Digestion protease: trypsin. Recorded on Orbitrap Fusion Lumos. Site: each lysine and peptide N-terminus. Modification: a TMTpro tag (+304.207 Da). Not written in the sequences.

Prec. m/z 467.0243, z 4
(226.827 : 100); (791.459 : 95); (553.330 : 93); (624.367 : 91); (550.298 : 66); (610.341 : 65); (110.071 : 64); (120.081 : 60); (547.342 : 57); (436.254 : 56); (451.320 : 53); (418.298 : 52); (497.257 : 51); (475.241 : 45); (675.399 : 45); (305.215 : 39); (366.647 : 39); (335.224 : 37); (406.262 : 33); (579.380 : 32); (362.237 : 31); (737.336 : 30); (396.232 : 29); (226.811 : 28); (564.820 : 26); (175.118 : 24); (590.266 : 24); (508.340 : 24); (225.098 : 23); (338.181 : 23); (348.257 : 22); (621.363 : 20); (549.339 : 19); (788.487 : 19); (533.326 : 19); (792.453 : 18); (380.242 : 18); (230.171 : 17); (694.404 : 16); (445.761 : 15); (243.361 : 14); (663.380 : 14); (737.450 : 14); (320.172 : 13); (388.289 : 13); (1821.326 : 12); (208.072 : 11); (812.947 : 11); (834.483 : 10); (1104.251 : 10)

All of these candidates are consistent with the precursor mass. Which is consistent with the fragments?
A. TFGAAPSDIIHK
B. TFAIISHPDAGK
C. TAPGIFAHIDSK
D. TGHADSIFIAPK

B
Matched fragment ions of the b and y series: 4 for A, 12 for B, 2 for C and 2 for D.

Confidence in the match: 0.99
Assignments:
H immonium: 110.071
F immonium: 120.081
whole tag: 305.215
y5++: 396.232
b1: 406.262
y1: 451.320
y2: 508.340
b2: 553.330
y8++: 564.820
y3: 579.380
y9++: 621.363
b3: 624.367
y4: 694.404
b4: 737.450
y5: 791.459
Probably co-isolated: MNIFDHYR (3+), giving y1 175.118, y2 338.181, y3 475.241, b2 550.298, y4 590.266, b3 663.380, y5 737.336